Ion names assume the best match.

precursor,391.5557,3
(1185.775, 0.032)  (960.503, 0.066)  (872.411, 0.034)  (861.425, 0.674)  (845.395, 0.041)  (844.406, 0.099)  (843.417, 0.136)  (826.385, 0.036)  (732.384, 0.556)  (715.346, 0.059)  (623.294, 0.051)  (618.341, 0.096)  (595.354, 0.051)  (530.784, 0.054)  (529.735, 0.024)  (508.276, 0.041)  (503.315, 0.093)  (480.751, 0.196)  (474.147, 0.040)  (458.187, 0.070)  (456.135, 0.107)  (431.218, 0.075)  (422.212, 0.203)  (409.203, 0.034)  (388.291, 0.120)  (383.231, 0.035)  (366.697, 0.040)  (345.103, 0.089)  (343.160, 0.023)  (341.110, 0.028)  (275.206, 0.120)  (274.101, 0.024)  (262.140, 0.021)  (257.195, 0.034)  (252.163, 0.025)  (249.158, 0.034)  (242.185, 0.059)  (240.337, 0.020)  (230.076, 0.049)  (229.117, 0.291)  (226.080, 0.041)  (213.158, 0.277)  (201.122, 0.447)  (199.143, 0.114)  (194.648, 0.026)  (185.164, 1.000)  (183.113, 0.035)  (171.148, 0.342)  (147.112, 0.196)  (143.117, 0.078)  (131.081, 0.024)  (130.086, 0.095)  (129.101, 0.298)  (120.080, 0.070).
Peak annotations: 129.10 -> y1-18, 130.09 -> y1-17, 147.11 -> y1, 171.15 -> VV-28 internal, 185.16 -> a2, 194.65 -> y3^2, 199.14 -> VV internal, 201.12 -> VE-28 internal, 213.16 -> b2, 229.12 -> VE internal, 230.08 -> ND internal, 242.19 -> LK internal, 252.16 -> y4^2, 257.20 -> y2-18, 275.21 -> y2, 343.16 -> VEN internal, 345.10 -> NDD internal, 366.70 -> y6^2, 388.29 -> y3, 422.21 -> y7-18^2, 431.22 -> y7^2, 458.19 -> VEND internal, 474.15 -> ENDD internal, 480.75 -> y8^2, 503.32 -> y4, 618.34 -> y5, 732.38 -> y6, 843.42 -> y7-18, 844.41 -> y7-17, 861.43 -> y7
Proposed peptide: LVVENDDLKK
How sure: 99%
Mods: none
Calculated monoisotopic mass: 1171.6449 Da
Explained intensity: 85%
Bonds covered: 8 of 9
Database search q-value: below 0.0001
Protein: Lamin-1 (lmn-1, Q21443)
Residues: 172-181
Species: Caenorhabditis elegans

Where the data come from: The sample derives from Caenorhabditis elegans. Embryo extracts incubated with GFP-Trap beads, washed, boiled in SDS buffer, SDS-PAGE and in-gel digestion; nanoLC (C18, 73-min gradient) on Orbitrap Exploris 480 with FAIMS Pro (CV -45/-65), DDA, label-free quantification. Experimental condition: material: embryos; treatment: heat stress (26 °C); extract: GFP-Trap immunoprecipitation. The proteins were cleaved with trypsin. Instrument: Orbitrap Exploris 480 (fragmentation by HCD).